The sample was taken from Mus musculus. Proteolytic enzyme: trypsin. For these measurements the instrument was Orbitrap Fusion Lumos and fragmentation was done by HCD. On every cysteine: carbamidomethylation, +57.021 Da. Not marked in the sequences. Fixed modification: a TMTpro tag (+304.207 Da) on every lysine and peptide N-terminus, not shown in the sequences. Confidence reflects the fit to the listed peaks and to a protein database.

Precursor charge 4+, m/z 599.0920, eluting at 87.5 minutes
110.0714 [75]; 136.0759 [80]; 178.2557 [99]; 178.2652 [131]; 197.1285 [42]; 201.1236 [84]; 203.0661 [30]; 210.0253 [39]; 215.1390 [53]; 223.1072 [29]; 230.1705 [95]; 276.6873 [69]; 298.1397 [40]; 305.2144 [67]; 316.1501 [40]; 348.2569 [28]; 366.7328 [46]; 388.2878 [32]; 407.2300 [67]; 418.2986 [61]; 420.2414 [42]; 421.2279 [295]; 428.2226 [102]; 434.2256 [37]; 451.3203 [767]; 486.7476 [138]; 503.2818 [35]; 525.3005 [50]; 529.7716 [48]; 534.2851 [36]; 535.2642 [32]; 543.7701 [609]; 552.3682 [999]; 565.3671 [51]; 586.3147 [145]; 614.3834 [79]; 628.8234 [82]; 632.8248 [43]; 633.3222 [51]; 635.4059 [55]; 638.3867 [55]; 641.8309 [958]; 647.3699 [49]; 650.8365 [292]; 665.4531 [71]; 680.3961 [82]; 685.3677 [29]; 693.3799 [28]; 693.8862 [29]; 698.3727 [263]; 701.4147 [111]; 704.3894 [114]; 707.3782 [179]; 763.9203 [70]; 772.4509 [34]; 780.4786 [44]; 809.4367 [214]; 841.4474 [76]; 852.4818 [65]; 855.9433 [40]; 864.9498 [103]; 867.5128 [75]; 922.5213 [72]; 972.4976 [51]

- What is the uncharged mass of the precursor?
  Mass (neutral) 2392.339 Da, computed as (m/z − 1.00728) × 4.

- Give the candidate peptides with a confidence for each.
    N[Deamidated]GGLGHMNITLLSDITK - 99%

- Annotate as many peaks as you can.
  {"y_2": 552.3682, "b_10-H2O++": 641.8309, "y_1": 451.3203, "b_8++": 543.7701, "b_6++": 421.2279, "b_10++": 650.8365, "b_11-H2O++": 698.3727, "b_11++": 707.3782, "b_7++": 486.7476, "b_5": 704.3894, "b_14++": 864.9498, "int. LS": 201.1236, "b_6": 841.4474, "H immonium": 110.0714, "y_5": 867.5128, "y_3": 665.4531, "b_12++": 763.9203, "y_2++": 276.6873, "intact tag": 305.2144, "int. IT": 215.1390, "b_7": 972.4976, "b_4": 647.3699, "y_4": 780.4786, "int. IT-H2O": 197.1285, "b_1": 420.2414, "int. LSD": 316.1501, "int. LSD-H2O": 298.1397, "b_14-H2O++": 855.9433, "b_3": 534.2851, "int. SD": 203.0661}

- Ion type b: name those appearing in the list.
  b1, b3, b4, b5, b6, b7, b8, b10, b11, b12 and b14.

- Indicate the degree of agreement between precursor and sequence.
  Theoretical m/z = 599.0893, thus error = +4.5 ppm.

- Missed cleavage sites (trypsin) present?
  Zero missed sites.